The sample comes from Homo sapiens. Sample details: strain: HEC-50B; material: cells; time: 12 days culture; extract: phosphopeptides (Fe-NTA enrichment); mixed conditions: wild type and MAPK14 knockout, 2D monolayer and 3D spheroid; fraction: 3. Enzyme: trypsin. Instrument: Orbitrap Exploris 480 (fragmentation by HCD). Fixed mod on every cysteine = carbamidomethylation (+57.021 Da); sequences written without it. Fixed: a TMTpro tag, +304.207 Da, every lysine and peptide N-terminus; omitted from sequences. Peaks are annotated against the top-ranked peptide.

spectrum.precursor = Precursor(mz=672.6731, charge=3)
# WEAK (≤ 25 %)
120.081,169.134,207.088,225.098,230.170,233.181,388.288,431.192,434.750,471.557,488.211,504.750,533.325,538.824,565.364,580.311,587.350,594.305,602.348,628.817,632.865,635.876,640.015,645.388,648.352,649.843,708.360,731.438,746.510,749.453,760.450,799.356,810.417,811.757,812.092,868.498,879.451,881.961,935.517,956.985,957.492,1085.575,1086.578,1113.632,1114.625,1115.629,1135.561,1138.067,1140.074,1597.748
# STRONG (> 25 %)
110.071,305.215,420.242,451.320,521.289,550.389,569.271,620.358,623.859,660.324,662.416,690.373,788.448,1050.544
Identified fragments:
  451.32 y1 +K
  565.36 y2 +N
  662.42 y3 +P
  420.24 b1 +D
  533.33 b2 +L
  620.36 b3 +S
  788.45 b5 +PA
  935.52 b6 +F
  1050.54 b7 +D
  594.31 b8++ +H
  645.39 y3-NH3
  731.44 y4-H3PO4
  868.50 y5-H3PO4
  434.75 y5-H3PO4++
  649.84 y9-H3PO4++
  602.35 b3-H2O
  628.82 b9-H3PO4++
  760.45 a5
  640.02 p-H3PO4+++
  431.19 int PAFD
  110.07 H immonium
  120.08 F immonium
  305.22 tag ion
Candidate: DLSPAFDHS[Phospho]PNK
Certainty: almost certain
Mods: phosphorylation on S9
Elemental formula: C74[13C]14H137N18[15N]4O29P
Mass error: -1.8 ppm
Matched intensity: 51%
Cleavages seen: 10 of 11
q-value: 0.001
Source protein: Tyrosine-protein phosphatase non-receptor type 2 (PTPN2, P17706)
Residues: 296-307
Termini: one end was not made by the enzyme
Order not shown by the fragments: P4-A5